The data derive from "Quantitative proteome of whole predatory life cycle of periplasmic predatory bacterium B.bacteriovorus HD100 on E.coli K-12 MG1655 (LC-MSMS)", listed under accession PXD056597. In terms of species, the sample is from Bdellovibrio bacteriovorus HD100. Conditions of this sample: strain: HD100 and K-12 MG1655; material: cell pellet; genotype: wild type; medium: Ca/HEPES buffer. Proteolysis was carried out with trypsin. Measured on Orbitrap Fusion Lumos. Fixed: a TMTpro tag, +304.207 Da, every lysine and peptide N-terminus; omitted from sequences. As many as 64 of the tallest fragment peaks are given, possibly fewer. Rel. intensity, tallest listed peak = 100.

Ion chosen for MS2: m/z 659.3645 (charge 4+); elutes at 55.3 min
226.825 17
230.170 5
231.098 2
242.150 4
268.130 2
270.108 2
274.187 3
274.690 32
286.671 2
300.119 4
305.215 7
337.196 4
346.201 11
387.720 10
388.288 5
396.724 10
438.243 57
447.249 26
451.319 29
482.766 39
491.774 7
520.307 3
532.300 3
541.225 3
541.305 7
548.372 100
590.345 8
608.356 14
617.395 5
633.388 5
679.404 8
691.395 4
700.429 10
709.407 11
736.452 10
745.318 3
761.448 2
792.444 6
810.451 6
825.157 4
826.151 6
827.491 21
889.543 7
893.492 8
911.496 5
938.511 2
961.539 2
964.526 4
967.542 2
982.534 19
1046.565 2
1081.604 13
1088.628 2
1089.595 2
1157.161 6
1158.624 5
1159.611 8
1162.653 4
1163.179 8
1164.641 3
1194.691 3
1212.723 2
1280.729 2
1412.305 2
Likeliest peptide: TTTTTTAVLQGTSTTESTPK
Confidence: 99%
Chemical formula: C99[13C]14H194N24[15N]4O42; Calculated monoisotopic mass: 2633.4257 Da; Mass error: +1.2 ppm; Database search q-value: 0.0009; Observed mass: 2633.429 Da
Fragment ions:
y2+	548.372
y2++	274.690
y1+	451.319
b7+	982.534
b3+	608.356
b8+	1081.604
b4+	709.407
y4+	736.452
b3-H2O+	590.345
b6-H2O+	893.492
tag ion	305.215
b5+	810.451
b5-H2O+	792.444
b6+	911.496
int(LQ)	242.150
b7-H2O+	964.526
b4-H2O+	691.395
b9+	1194.691
int(TE)	231.098